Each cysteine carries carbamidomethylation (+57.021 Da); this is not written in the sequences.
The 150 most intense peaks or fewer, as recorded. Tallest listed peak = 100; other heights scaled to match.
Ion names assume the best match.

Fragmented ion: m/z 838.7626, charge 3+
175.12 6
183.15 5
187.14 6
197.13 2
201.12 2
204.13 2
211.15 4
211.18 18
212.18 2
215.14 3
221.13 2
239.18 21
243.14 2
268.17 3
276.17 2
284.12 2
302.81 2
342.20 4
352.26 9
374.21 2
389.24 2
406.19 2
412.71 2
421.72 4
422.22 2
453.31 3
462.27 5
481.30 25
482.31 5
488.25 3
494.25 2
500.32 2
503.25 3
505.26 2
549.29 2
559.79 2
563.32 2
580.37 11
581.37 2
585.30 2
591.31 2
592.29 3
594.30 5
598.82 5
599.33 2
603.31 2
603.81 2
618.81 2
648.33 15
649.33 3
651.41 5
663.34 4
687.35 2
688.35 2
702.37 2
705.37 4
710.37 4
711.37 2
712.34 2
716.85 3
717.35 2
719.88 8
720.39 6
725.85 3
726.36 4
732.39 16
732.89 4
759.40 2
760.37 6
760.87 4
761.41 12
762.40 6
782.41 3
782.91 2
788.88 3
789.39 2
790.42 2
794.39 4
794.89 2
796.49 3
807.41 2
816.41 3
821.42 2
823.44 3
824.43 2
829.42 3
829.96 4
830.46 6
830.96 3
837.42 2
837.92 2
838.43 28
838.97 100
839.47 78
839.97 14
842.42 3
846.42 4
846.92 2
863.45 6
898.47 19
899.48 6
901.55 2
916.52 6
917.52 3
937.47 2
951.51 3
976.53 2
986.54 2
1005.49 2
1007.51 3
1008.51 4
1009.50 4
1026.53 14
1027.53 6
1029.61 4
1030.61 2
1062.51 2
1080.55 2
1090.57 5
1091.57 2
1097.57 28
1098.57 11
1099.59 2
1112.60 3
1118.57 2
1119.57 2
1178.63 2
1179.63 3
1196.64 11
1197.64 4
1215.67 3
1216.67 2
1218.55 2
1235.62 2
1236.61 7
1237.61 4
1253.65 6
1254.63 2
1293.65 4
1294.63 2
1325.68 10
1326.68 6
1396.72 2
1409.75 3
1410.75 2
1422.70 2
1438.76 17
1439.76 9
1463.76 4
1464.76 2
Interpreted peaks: nothing assigned
Candidate peptides: unknown

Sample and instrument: The biological source of the sample is Mus musculus. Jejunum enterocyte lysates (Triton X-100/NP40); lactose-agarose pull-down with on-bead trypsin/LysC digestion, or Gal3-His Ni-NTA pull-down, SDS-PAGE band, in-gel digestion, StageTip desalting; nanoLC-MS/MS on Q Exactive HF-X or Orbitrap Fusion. Recorded for this sample: strain: C57BL/6; material: jejunum enterocytes. Digest: trypsin. The fragmentation method was HCD.